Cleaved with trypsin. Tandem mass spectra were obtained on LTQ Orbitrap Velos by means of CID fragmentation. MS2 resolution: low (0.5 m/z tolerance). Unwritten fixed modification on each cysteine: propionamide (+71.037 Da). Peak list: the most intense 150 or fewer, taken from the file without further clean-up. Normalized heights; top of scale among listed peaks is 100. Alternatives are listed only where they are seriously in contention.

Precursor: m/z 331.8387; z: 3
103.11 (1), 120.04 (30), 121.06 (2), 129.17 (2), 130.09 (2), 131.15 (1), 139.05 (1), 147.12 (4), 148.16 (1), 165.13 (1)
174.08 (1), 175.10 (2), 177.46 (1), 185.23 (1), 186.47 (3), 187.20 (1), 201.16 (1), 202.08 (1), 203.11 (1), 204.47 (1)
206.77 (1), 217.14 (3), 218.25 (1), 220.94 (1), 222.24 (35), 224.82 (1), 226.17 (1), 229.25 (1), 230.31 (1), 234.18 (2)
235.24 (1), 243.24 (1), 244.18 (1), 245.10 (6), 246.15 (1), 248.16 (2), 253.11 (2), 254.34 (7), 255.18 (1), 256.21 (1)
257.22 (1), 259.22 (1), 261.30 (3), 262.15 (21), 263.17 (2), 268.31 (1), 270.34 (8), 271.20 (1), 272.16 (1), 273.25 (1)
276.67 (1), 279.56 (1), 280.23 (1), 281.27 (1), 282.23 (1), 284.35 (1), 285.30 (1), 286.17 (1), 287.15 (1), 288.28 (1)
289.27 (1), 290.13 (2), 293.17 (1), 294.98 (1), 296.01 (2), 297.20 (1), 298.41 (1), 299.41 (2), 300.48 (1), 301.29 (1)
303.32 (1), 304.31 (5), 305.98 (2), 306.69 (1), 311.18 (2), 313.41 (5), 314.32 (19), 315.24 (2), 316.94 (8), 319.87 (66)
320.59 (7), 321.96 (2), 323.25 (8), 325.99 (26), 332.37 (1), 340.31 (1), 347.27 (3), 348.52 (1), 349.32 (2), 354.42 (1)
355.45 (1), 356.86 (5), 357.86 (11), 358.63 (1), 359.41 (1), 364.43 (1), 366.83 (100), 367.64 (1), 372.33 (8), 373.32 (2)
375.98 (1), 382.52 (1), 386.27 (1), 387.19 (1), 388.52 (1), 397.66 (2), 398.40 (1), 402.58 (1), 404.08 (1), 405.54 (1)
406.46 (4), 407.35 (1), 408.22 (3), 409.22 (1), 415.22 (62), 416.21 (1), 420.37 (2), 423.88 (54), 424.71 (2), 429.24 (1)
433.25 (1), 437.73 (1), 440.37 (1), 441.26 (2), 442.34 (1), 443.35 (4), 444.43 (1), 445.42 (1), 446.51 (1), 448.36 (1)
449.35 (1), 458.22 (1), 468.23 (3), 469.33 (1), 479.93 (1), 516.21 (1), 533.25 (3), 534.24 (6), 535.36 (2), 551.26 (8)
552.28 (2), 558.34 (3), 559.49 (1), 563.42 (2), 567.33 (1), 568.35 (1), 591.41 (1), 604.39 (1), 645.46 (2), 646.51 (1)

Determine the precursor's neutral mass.
Using (m/z − 1.00728) × 3, the mass is 992.494 Da.

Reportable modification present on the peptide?
No, there is none to report.

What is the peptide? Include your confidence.
FNSSDAPKK
Reliability: almost certain
Close rivals: none close

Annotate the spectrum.
120.04 (F immonium) | 129.17 (y1-H2O) | 147.12 (y1) | 222.24 (y4 2+) | 234.18 (a2) | 262.15 (b2) | 314.32 (y6-H2O 2+) | 323.25 (y6 2+) | 325.99 (precursor-H2O 3+) | 357.86 (y7-H2O 2+) | 366.83 (y7 2+) | 372.33 (y3) | 373.32 (y3 M+1) | 423.88 (y8 2+) | 443.35 (y4) | 444.43 (y4 M+1) | 533.25 (b5-H2O) | 534.24 (b5-NH3) | 535.36 (b5-NH3 M+1) | 551.26 (b5) | 552.28 (b5 M+1) | 558.34 (y5) | 559.49 (y5 M+1)